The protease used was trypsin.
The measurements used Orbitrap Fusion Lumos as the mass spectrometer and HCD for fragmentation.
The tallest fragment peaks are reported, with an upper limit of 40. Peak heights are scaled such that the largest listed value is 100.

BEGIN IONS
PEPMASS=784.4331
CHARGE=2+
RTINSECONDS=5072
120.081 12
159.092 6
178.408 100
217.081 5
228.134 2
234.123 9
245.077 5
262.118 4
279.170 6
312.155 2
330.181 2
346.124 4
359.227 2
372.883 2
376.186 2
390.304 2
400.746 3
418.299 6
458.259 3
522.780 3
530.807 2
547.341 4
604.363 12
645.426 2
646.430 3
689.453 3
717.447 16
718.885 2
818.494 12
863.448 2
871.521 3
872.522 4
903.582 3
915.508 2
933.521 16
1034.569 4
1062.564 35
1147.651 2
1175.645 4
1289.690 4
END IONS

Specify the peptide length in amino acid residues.
It contains 11 residues.

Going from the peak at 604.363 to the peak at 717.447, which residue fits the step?
Difference 113.084, in line with leucine or isoleucine (L/I) (residue mass 113.084).

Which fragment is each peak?
imm. F: 120.08
internal TD: 217.08
internal IN: 228.13
internal NF-CO: 234.12
internal DE: 245.08
internal NF: 262.12
y2: 279.17
internal TDE: 346.12
y3-NH3: 376.19
a1: 390.30
b1: 418.30
b2: 547.34
b3: 604.36
a4: 689.45
b4: 717.45
b5: 818.49
b6-H2O: 915.51
b6: 933.52
a7: 1034.57
b7: 1062.56
a8: 1147.65
b8: 1175.65
b9: 1289.69

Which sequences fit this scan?
[+304.2071]-LEGLTDEINFL (99%)

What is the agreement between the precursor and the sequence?
Computed m/z 784.4306, giving +3.2 ppm error.

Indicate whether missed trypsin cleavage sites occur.
None.

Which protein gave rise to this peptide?
Keratin, type II cytoskeletal 8 (KRT8, P05787), residues 214 to 224.

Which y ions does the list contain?
y2.